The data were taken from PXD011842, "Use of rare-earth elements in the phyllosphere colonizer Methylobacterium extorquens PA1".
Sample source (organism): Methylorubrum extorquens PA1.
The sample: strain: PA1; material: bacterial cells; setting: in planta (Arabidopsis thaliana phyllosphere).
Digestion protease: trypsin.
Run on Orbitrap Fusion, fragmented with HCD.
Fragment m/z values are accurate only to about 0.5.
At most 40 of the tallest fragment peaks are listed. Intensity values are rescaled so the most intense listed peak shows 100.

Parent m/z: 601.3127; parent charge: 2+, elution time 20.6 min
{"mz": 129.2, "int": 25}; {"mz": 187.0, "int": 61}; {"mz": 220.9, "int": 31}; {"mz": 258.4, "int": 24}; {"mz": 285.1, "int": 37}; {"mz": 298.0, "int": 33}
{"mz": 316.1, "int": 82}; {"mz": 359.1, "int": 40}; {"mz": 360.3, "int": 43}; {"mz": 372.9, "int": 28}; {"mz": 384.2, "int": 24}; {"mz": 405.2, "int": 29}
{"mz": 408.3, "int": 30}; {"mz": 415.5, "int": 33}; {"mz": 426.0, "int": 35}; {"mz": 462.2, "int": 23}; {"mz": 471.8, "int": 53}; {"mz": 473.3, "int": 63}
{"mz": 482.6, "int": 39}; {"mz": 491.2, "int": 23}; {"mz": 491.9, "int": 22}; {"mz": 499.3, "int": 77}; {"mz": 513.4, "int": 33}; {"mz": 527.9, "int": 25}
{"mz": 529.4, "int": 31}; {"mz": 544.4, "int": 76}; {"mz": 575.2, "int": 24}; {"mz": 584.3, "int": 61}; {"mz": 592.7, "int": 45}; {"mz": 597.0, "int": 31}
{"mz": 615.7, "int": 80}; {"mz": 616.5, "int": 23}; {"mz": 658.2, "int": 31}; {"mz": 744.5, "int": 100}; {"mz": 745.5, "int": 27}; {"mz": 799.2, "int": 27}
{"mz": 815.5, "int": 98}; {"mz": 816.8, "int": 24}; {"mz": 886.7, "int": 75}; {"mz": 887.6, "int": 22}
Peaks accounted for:
360.3	y3
473.3	y4
544.4	y5
744.5	y7
372.9	y7^2
815.5	y8
408.3	y8^2
886.7	y9
187.0	b2
316.1	b3
658.2	b7
285.1	y2-18
745.5	y7 13C
887.6	y9 13C
Putative IDs:
  ADEAAEAALGKR | very high, 99%
PTMs: none | Chemical formula: C49H84N16O19 | Calculated mass: 1200.6099 Da | Error: +0.8 ppm | Backbone bonds with an ion: 7 of 11